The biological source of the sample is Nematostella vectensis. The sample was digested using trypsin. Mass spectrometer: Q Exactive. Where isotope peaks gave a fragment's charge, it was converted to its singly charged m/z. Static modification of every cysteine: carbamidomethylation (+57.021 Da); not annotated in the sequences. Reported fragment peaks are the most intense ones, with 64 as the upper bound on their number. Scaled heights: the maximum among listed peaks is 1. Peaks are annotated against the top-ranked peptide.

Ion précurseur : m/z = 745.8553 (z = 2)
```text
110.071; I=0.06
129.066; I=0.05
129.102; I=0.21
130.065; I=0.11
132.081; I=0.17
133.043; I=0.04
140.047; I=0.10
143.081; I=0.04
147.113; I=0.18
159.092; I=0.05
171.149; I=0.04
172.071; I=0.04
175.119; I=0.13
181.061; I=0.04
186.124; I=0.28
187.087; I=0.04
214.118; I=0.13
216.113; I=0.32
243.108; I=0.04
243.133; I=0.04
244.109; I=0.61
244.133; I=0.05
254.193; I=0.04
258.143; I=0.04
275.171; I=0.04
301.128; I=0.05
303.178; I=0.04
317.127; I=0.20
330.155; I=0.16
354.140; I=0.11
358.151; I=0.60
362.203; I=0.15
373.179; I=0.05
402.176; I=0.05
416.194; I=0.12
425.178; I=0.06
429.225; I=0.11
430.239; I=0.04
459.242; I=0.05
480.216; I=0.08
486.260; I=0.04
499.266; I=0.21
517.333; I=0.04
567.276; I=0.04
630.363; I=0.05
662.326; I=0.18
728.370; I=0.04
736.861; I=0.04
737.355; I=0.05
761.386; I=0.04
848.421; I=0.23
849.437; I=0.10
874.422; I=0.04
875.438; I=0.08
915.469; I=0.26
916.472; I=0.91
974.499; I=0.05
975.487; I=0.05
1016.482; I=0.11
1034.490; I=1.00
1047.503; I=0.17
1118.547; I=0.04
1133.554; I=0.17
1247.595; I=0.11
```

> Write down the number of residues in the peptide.
13 amino acid residues.

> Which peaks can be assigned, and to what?
110.071: Imm-H
129.102: y_1-H2O
147.113: y_1
159.092: Imm-W
186.124: internal NV-CO
214.118: internal NV
216.113: a_2
244.109: b_2
244.133: y_2-NH3
301.128: internal WN
330.155: a_3
358.151: b_3
362.203: y_3
402.176: internal YHT
499.266: y_4
567.276: y_10^2+
662.326: y_5
736.861: precursor-H2O^2+
737.355: precursor-NH3^2+
761.386: y_6
848.421: y_7
1016.482: y_9-H2O
1034.490: y_9
1133.554: y_10
1247.595: y_11

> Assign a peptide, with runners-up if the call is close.
GWNVGESVYHTNK (prob. 0.99)

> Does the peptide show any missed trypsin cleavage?
No.

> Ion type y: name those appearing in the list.
y1, y3, y4, y5, y6, y7, y9, y10 and y11.